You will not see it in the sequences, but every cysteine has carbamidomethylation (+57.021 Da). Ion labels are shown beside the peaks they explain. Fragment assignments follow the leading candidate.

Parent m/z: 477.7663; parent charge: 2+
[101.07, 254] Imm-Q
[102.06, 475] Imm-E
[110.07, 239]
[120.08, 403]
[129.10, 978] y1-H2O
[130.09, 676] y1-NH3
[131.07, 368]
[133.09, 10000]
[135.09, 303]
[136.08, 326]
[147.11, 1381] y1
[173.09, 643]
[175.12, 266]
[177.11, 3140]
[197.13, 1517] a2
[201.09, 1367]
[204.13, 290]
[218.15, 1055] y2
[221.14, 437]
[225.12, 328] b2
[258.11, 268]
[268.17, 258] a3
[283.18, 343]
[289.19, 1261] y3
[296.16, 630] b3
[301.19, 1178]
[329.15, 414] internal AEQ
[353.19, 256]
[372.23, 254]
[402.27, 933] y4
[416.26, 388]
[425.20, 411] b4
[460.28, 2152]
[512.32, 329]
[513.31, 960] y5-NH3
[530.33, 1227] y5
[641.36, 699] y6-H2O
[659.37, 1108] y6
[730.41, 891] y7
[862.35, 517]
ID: [-17.0265]-QLAEQLAAK
Estimated confidence: very strong
Mods: cyclisation to pyroglutamate on the N-terminus; Formula: C42H71N11O14; Theoretical neutral mass: 953.5182 Da; Precursor mass error: -0.2 ppm; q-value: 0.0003; Observed mass: 953.518 Da; Residues the ladder does not order: Q1-L2

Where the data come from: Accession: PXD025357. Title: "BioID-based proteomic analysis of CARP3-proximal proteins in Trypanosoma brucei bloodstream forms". Source species: Trypanosoma brucei. The sample: material: cells; time: bloodstream form. Protease used: trypsin. Note that the instrument was Q Exactive. Note that fragments of known charge are reported as if singly charged.